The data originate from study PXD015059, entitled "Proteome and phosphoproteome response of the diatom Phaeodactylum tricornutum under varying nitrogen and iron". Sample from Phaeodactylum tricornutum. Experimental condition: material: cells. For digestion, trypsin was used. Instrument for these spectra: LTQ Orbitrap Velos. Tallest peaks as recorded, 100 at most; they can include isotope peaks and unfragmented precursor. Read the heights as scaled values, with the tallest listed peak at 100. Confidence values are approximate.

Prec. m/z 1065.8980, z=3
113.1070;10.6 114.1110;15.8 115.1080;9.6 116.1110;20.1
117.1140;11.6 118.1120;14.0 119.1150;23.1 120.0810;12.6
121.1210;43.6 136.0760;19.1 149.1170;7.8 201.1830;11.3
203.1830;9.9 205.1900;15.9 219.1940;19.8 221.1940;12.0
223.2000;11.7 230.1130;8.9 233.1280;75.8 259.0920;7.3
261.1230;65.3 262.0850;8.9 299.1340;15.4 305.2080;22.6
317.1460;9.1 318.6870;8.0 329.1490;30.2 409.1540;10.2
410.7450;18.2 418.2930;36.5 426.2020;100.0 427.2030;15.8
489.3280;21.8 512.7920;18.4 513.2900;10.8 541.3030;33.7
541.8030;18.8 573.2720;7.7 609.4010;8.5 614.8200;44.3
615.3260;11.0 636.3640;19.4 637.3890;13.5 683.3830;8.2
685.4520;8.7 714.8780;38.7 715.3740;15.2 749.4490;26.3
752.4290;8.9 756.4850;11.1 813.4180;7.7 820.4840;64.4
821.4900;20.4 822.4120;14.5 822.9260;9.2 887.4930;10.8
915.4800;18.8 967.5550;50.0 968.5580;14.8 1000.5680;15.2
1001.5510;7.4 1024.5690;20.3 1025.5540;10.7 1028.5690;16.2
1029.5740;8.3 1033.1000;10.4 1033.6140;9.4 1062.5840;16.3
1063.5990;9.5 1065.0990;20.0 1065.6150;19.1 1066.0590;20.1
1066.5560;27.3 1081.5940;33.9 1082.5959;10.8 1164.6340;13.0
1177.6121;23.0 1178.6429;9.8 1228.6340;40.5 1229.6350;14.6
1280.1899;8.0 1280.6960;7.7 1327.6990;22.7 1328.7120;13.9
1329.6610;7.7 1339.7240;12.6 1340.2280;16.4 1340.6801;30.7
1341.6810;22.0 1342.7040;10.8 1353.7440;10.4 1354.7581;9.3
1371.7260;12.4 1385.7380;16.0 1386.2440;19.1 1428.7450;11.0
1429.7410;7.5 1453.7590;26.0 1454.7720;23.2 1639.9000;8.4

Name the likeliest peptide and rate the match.
1. [+304.2054]-LAM[+15.9949]LAFGGM[+15.9949]VTQSVLYDK[+304.2054]GFPYF, very strong

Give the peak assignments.
m/z 113.1070: reporter
m/z 114.1110: reporter
m/z 115.1080: reporter
m/z 116.1110: reporter
m/z 117.1140: reporter
m/z 118.1120: reporter
m/z 119.1150: reporter
m/z 121.1210: reporter
m/z 136.0760: imm Y
m/z 230.1130: int(TQ)
m/z 261.1230: int(M[+15.9949]L)
m/z 262.0850: int(GGM[+15.9949])
m/z 299.1340: int(TQS-H2O)
m/z 317.1460: int(TQS)
m/z 329.1490: y2
m/z 409.1540: int(FGGM[+15.9949])
m/z 418.2930: b1
m/z 426.2020: y3
m/z 427.2030: y3 M+1
m/z 489.3280: b2
m/z 573.2720: y4
m/z 636.3640: b3
m/z 685.4520: b4-CH4SO
m/z 749.4490: b4
m/z 756.4850: b5-CH4SO
m/z 820.4840: b5
m/z 821.4900: b5 M+1
m/z 967.5550: b6
m/z 968.5580: b6 M+1
m/z 1024.5690: b7
m/z 1062.5840: y6
m/z 1081.5940: b8
m/z 1082.5959: b8 M+1
m/z 1164.6340: b9-CH4SO
m/z 1177.6121: y7
m/z 1228.6340: b9
m/z 1229.6350: b9 M+1
m/z 1327.6990: b10
m/z 1328.7120: b10 M+1
m/z 1340.6801: y8
m/z 1341.6810: y8 M+1
m/z 1385.7380: b20²⁺
m/z 1386.2440: b20²⁺ M+1
m/z 1428.7450: b11
m/z 1429.7410: b11 M+1
m/z 1453.7590: y9
m/z 1454.7720: y9 M+1

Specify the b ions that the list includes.
b1, b2, b3, b4, b5, b6, b7, b8, b9, b10, b11 and b20.

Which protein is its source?
Protein fucoxanthin chlorophyll a/c protein (Lhcr12, B7FQE0), residues 180 to 202.